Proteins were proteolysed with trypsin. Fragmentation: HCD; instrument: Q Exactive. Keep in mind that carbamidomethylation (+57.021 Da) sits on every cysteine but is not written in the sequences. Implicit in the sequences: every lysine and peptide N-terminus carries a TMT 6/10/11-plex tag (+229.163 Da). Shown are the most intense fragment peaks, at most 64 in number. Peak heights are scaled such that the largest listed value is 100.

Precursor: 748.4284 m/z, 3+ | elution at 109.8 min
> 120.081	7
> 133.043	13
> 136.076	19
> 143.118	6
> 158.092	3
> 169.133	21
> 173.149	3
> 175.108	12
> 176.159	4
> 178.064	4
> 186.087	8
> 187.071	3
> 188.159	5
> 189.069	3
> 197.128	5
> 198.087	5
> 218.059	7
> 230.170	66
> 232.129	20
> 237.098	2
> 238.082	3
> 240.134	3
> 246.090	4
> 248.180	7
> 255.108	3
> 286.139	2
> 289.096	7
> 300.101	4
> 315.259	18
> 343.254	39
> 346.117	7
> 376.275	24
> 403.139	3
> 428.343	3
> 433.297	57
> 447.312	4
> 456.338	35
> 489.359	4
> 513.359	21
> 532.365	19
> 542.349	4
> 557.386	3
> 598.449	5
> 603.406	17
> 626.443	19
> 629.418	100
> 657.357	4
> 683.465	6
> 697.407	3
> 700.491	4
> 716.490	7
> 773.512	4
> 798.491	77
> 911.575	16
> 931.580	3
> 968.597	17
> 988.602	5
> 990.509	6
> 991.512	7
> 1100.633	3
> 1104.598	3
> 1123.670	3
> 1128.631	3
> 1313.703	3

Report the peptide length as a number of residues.
Number of residues: 18.

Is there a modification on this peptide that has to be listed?
Negative.

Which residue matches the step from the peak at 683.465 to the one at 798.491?
The gap equals 115.026 and corresponds to aspartate (D), which has a residue mass of 115.027.

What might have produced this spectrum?
ILGLGDLGCQGMGIPVGK [0.99]

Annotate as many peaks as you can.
{"Imm-C(cam)": 133.04, "internal QG-CO": 158.09, "internal PV-CO": 169.13, "internal QG": 186.09, "internal GM": 189.07, "internal PV": 197.13, "internal GC": 218.06, "intact tag": 230.17, "internal GMG": 246.09, "internal LGD": 286.14, "internal CQ": 289.10, "a1": 315.26, "b1": 343.25, "internal GCQ": 346.12, "y1": 376.28, "internal GCQG": 403.14, "a2": 428.34, "y2": 433.30, "b2": 456.34, "b3": 513.36, "y3": 532.37, "a4": 598.45, "b4": 626.44, "y4": 629.42, "b5": 683.47, "b6": 798.49, "b7": 911.58, "b8": 968.60, "a9": 1100.63, "b9": 1128.63, "b11": 1313.70}

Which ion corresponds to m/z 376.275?
What appears at m/z 376.275 is y1, namely the last residue (K), charge 1+.

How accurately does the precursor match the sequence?
theoretical_mz=748.4267; error=+2.2 ppm.

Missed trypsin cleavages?
There are none.

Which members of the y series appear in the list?
y1, y2, y3 and y4.